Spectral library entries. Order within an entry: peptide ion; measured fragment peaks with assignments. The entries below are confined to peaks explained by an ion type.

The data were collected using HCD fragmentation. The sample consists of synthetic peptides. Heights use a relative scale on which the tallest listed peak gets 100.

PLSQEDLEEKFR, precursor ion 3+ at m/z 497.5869
175.119	2	y1
183.149	29	a2
201.123	1	internal LS
211.144	14	b2
216.098	4	internal SQ
225.645	1	y3++
281.161	4	y4-H2O++
290.166	4	y4++
298.176	2	b3
322.187	4	y2
345.141	1	internal SQE
345.682	2	y5-H2O++
354.687	2	y5++
411.229	18	y6++
426.235	1	b4
450.282	4	y3
460.168	2	internal SQED
468.743	3	y7++
491.584	24	precursor-H2O+++
533.265	4	y8++
555.279	2	b5
579.325	10	y4
588.289	2	y9-H2O++
588.783	4	y9-NH3++
597.293	5	y9++
631.804	4	y10-H2O++
640.809	100	y10++
652.294	1	b6-H2O
670.304	13	b6
688.346	3	y11-H2O++
690.353	2	y5-H2O
697.351	35	y11++
708.368	8	y5
783.388	2	b7
821.452	2	y6
912.430	1	b8
936.479	3	y7
1065.522	4	y8
Certainty: 99%